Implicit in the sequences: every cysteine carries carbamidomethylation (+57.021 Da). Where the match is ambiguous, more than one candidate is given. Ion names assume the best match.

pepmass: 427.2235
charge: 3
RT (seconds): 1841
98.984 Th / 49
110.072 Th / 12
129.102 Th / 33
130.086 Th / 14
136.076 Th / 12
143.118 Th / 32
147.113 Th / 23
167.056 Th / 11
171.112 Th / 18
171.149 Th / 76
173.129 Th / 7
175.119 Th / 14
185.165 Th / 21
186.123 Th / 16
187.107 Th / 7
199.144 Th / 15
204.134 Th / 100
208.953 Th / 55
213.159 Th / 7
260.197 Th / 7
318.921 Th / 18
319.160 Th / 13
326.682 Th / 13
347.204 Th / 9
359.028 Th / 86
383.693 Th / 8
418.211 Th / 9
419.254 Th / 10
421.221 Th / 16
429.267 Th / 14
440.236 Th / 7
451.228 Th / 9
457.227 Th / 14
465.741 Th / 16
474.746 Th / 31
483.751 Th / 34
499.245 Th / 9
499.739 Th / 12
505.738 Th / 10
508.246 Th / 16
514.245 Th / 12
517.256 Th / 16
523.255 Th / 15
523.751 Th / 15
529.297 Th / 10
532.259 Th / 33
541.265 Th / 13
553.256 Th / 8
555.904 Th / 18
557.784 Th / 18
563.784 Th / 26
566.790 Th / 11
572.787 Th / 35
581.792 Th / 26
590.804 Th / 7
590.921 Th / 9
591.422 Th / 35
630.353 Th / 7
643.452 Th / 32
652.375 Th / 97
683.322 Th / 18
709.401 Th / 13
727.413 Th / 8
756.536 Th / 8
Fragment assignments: y1-18 129.102 | y1-17 130.086 | y1 147.113 | a2 171.149 | y2-18 186.123 | y2-17 187.107 | b2 199.144 | y2 204.134 | y7^2 383.693 | p-18^3 421.221 | y8^2 440.236 | y9-18^2 474.746 | y9^2 483.751 | y10-18^2 532.259 | y10^2 541.265 | y5 553.256 | y11-18^2 581.792 | y11^2 590.804 | b7-18 709.401 | b7 727.413
Proposed peptide: VVDSLGRPIDGK and an aluminium ion in place of three protons (+23.958 Da), position not fixed by the fragments [90%]
Measured neutral mass: 1278.649 Da

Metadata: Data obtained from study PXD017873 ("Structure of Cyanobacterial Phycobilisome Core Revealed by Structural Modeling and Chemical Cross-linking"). Organism(s): Synechocystis sp. PCC 6803 substr. GT-S. Recorded for this sample: treatment: BS3 chemical cross-linking. Enzyme used for proteolysis: trypsin. Instrument of acquisition: Q Exactive HF.